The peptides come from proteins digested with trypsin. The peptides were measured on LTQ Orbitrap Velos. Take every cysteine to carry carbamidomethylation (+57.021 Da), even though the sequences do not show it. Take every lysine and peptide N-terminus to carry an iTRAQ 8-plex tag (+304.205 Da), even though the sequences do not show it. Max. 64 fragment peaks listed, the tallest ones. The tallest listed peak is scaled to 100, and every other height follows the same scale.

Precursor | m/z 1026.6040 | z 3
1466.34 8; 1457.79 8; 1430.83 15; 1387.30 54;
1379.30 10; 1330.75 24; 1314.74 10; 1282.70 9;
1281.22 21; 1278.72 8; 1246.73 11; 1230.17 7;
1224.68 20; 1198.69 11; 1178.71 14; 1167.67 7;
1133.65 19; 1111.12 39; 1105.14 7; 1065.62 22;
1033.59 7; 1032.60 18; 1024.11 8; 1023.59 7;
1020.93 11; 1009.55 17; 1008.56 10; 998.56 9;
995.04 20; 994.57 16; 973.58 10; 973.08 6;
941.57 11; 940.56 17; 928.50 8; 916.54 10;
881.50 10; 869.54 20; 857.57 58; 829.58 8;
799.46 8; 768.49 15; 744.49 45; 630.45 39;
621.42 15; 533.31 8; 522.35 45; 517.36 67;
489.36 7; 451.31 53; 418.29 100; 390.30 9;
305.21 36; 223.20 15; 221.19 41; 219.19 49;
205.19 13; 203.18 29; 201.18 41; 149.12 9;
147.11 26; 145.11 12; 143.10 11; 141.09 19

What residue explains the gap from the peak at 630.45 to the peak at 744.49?
Here the gap is 114.04, a match for asparagine (N) with its residue mass of 114.04.

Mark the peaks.
* 451.31 = y1 +K
* 522.35 = y2 +A
* 621.42 = y3 +V
* 768.49 = y4 +F
* 869.54 = y5 +T
* 1032.60 = y6 +Y
* 1133.65 = y7 +T
* 1246.73 = y8 +L
* 940.56 = y11^2+ +NSK
* 1111.12 = y14^2+ +PED
* 1167.67 = y15^2+ +L
* 1224.68 = y16^2+ +N
* 1281.22 = y17^2+ +I
* 1330.75 = y18^2+ +V
* 418.29 = b1 +L
* 517.36 = b2 +V
* 630.45 = b3 +I
* 744.49 = b4 +N
* 857.57 = b5 +L
* 1198.69 = b8 +PED
* 916.54 = b11^2+ +NSK
* 973.08 = b12^2+ +L
* 1023.59 = b13^2+ +T
* 1105.14 = b14^2+ +Y
* 1278.72 = b17^2+ +TFV
* 390.30 = a1
* 489.36 = a2
* 829.58 = a5
* 1020.93 = precursor-NH3^3+
* 973.58 = b12^2+ M+1

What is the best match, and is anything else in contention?
1. LVINLPEDNSKLTYTFVAK (prob. 99%)